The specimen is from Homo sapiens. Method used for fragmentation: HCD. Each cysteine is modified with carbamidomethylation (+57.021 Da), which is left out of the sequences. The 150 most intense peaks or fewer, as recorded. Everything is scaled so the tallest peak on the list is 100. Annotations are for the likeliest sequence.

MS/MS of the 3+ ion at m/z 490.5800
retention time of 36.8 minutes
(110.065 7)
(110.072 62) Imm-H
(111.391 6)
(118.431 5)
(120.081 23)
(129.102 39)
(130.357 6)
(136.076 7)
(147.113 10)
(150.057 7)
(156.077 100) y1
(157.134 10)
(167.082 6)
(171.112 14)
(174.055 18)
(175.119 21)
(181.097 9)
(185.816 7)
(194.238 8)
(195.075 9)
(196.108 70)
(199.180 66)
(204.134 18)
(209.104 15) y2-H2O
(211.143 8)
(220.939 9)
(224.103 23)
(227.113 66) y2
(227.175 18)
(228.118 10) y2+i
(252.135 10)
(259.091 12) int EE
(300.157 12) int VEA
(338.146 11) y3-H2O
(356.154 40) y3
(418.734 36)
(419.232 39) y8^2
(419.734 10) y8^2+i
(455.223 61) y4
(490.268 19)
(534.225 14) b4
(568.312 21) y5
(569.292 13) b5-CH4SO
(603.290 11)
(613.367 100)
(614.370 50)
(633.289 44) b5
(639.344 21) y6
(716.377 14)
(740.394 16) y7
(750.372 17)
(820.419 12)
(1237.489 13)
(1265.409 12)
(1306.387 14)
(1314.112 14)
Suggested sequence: M(ox)KEEVPTALVEAH
Posterior probability: 99%
Modifications: oxidation on M1; Molecular formula: C63H104N16O22S; Calculated mass: 1468.7232 Da; Intensity explained: 43%; Bond coverage: 9 of 12; Organism: Homo sapiens; Order taken from the database: M1-E4